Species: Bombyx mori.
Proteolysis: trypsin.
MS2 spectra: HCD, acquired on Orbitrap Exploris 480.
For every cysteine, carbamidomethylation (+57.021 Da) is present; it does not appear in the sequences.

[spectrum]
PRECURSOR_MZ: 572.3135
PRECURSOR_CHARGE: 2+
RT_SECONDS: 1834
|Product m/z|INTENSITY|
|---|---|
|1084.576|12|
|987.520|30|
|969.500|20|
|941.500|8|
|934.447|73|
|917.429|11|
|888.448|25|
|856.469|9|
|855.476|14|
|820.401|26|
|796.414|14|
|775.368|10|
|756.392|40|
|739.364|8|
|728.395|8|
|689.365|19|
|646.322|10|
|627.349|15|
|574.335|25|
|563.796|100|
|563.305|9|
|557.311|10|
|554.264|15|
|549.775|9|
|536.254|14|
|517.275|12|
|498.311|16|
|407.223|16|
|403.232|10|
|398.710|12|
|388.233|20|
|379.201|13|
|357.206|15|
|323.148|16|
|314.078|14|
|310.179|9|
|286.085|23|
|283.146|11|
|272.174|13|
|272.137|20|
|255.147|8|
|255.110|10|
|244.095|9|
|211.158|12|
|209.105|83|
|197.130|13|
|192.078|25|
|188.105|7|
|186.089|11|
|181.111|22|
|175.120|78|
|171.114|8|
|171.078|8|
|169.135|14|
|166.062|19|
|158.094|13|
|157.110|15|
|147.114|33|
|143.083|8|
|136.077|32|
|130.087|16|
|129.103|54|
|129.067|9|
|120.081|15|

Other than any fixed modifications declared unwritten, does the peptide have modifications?
Nope.

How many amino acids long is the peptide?
A total of 9 residues.

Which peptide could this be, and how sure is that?
1. RVIEEEVNR | firm, 99%

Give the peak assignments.
mz,ion
157.11,y1-18
158.09,y1-17
175.12,y1
272.14,y2-17
388.23,y3
498.31,b4
517.28,y4
563.31,parent-18(2+)
563.80,parent-17(2+)
627.35,b5
646.32,y5
728.40,a6
739.36,b6-17
756.39,b6
775.37,y6
855.48,b7
888.45,y7
969.50,b8
987.52,y8

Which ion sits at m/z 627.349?
At m/z 627.349 the ion is b5, which denotes the first 5 residues (RVIEE), charge 1+.

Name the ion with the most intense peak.
Peak m/z 563.796 -> parent-17(2+): the whole peptide after loss of ammonia.

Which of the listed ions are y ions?
y1, y3, y4, y5, y6, y7 and y8.